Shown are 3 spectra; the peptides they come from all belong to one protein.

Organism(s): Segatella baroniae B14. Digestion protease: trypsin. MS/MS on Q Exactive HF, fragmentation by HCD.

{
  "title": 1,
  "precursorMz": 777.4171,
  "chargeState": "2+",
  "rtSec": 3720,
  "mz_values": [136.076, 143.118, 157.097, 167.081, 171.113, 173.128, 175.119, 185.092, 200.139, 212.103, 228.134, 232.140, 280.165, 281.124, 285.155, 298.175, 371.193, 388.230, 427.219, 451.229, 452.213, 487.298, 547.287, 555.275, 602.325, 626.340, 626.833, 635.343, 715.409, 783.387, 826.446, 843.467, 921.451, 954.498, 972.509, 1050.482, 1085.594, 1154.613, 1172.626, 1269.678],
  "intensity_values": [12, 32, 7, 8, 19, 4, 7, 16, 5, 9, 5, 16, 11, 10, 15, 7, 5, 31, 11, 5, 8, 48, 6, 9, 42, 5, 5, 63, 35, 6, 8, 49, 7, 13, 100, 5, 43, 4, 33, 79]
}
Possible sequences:
1. GLNPSIEQIDVGVGR, very strong, 99%
What each peak is: 143.118 a2, 157.097 int. VG, 167.081 int. PS-18, 171.113 b2, 175.119 y1, 185.092 int. PS, 200.139 int. LN-28, 212.103 int. NP, 228.134 int. LN, 232.140 y2, 280.165 int. PSI-18, 285.155 b3, 298.175 int. PSI, 371.193 int. IEQ, 388.230 y4, 427.219 int. PSIE, 451.229 b5-18, 452.213 b5-17, 487.298 y5, 555.275 int. PSIEQ, 602.325 y6, 626.340 y12-18(2+), 626.833 y12-17(2+), 635.343 y12(2+), 715.409 y7, 826.446 y8-17, 843.467 y8, 954.498 y9-18, 972.509 y9, 1085.594 y10, 1154.613 y11-18, 1172.626 y11, 1269.678 y12

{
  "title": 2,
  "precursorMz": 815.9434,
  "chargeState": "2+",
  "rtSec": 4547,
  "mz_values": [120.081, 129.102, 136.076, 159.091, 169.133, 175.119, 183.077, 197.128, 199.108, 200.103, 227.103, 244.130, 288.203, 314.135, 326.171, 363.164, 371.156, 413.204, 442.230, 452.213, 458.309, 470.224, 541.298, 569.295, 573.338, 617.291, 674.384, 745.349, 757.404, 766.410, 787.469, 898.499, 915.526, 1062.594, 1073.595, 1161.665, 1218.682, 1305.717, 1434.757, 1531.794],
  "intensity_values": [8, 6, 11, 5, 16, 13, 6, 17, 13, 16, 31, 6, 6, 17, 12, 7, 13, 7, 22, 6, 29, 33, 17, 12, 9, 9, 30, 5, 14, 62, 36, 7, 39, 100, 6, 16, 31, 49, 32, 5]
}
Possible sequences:
1. VPESGVFQLTDAVIR, very strong, 99%
What each peak is: 120.081 imm(F), 169.133 a2, 175.119 y1, 197.128 b2, 199.108 int. PE-28, 227.103 int. PE, 244.130 int. SGV, 288.203 y2, 314.135 int. PES, 326.171 b3, 371.156 int. PESG, 413.204 b4, 442.230 a5, 452.213 b5-18, 458.309 y4, 470.224 b5, 541.298 a6, 569.295 b6, 573.338 y5, 617.291 int. PESGVF, 674.384 y6, 757.404 y14-18(2+), 766.410 y14(2+), 787.469 y7, 898.499 y8-17, 915.526 y8, 1062.594 y9, 1161.665 y10, 1218.682 y11, 1305.717 y12, 1434.757 y13

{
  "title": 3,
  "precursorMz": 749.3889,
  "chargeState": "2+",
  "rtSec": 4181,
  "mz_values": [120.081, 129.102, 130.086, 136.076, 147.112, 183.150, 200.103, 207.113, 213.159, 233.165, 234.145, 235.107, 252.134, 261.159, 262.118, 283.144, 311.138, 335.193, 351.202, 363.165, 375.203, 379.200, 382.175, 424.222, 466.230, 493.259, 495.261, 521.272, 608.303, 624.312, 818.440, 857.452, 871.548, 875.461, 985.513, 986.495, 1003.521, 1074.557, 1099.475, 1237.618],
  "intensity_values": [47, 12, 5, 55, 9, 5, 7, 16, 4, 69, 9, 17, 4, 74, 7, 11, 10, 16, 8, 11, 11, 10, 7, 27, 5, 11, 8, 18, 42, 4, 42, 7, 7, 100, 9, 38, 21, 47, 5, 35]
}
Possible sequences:
1. LFYAQGPISWTSK, very strong, 99%
What each peak is: 120.081 imm(F), 129.102 y1-18, 130.086 y1-17, 136.076 imm(Y), 147.112 y1, 200.103 int. AQ, 207.113 int. YA-28, 233.165 a2, 234.145 y2, 235.107 int. YA, 261.159 b2, 283.144 int. FY-28, 311.138 int. FY, 335.193 y3, 363.165 int. YAQ, 382.175 int. FYA, 424.222 b3, 493.259 y9-18(2+), 495.261 b4, 521.272 y4, 608.303 y5, 818.440 y7, 857.452 y8-18, 875.461 y8, 985.513 y9-18, 986.495 y9-17, 1003.521 y9, 1074.557 y10, 1237.618 y11

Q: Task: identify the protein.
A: Uncharacterized protein (PBR_0480, D8DZY3).

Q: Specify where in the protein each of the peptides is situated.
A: VPESGVFQLTDAVIR (168-182), LFYAQGPISWTSK (230-242), GLNPSIEQIDVGVGR (564-578).

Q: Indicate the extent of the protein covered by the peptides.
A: 43 of 1181 amino acid residues (4%).